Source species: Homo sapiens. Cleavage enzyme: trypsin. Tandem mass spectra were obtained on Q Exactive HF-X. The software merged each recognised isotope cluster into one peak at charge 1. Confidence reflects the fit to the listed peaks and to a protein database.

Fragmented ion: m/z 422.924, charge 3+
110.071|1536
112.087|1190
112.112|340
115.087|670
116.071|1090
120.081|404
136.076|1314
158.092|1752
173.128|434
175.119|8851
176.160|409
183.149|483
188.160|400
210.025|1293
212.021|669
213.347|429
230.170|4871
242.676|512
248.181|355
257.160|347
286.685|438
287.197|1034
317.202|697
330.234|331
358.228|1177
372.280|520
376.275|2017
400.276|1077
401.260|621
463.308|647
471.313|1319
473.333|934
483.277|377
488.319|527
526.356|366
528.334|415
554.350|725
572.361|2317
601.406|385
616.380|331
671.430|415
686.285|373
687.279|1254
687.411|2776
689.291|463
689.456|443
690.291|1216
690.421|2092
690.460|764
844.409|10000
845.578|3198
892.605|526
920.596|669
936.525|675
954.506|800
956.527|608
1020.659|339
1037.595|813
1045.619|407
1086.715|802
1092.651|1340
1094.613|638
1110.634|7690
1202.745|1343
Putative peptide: [+229.1629]-GIYK[+229.1629]GDR
Match confidence: 0.95
Alternative assignments: none
Chemical formula: C51[13C]8H97N13[15N]2O15 | Calculated monoisotopic mass: 1265.7498 Da | Cleavages seen: 3 of 6 | Protein's organism: Homo sapiens | Precursor neutral mass: 1265.750 Da
Fragment ions:
110.071|1536 = unassigned
112.087|1190 = imm R-NH3
112.112|340 = unassigned
115.087|670 = unassigned
116.071|1090 = unassigned
120.081|404 = unassigned
136.076|1314 = imm Y
158.092|1752 = y1-NH3
173.128|434 = unassigned
175.119|8851 = y1
176.160|409 = unassigned
183.149|483 = unassigned
188.160|400 = unassigned
210.025|1293 = unassigned
212.021|669 = unassigned
213.347|429 = unassigned
230.170|4871 = tag ion
242.676|512 = unassigned
248.181|355 = unassigned
257.160|347 = unassigned
286.685|438 = unassigned
287.197|1034 = unassigned
317.202|697 = unassigned
330.234|331 = unassigned
358.228|1177 = unassigned
372.280|520 = a2
376.275|2017 = unassigned
400.276|1077 = b2
401.260|621 = unassigned
463.308|647 = unassigned
471.313|1319 = unassigned
473.333|934 = unassigned
483.277|377 = unassigned
488.319|527 = unassigned
526.356|366 = unassigned
528.334|415 = unassigned
554.350|725 = unassigned
572.361|2317 = unassigned
601.406|385 = unassigned
616.380|331 = unassigned
671.430|415 = unassigned
686.285|373 = unassigned
687.279|1254 = unassigned
687.411|2776 = unassigned
689.291|463 = unassigned
689.456|443 = unassigned
690.291|1216 = unassigned
690.421|2092 = unassigned
690.460|764 = unassigned
844.409|10000 = unassigned
845.578|3198 = unassigned
892.605|526 = a4
920.596|669 = b4
936.525|675 = unassigned
954.506|800 = unassigned
956.527|608 = unassigned
1020.659|339 = unassigned
1037.595|813 = unassigned
1045.619|407 = unassigned
1086.715|802 = unassigned
1092.651|1340 = b6
1094.613|638 = unassigned
1110.634|7690 = unassigned
1202.745|1343 = unassigned